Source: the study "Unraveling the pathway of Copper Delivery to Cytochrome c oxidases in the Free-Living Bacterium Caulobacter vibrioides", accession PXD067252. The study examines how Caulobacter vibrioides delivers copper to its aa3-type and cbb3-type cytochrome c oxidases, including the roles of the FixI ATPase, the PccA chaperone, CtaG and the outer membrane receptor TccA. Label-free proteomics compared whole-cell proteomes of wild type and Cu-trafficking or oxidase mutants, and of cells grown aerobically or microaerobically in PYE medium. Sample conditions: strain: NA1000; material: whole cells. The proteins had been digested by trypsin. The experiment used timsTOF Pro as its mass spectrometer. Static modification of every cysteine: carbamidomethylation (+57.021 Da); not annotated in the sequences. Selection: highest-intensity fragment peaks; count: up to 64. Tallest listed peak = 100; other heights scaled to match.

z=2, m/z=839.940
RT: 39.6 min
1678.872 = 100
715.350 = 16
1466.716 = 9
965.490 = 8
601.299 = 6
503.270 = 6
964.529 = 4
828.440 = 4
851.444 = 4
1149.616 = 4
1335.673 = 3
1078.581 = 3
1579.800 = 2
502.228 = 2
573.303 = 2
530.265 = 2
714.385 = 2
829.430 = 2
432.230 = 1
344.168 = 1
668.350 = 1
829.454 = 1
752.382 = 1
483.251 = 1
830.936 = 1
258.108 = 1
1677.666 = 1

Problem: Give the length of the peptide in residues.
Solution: 15 amino acid residues.

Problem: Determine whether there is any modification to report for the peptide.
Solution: No, there is none to report.

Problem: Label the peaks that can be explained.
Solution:
- 432.23: y(3)
- 503.27: y(4)
- 715.35: y(6)
- 828.44: y(7)
- 965.49: y(8)
- 483.25: y(8)++
- 1078.58: y(9)
- 1149.62: y(10)
- 1335.67: y(12)
- 668.35: y(12)++
- 1466.72: y(13)
- 1579.80: y(14)
- 530.27: b(5)
- 601.30: b(6)
- 714.39: b(7)
- 851.44: b(8)
- 964.53: b(9)
- 344.17: y(2)-NH3
- 573.30: a(6)
- 830.94: p-H2O++
- 1678.87: p
- 258.11: internal GEA

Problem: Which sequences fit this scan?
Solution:
1. VIMGEALHLPDAAWR, very strong

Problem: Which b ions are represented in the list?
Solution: b5, b6, b7, b8 and b9.

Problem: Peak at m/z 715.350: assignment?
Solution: m/z 715.350 = y(6); the last 6 residues (PDAAWR), charge 1+.

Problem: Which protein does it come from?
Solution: Inner membrane-spanning protein YciB (yciB, Q9A288), residues 103 to 117.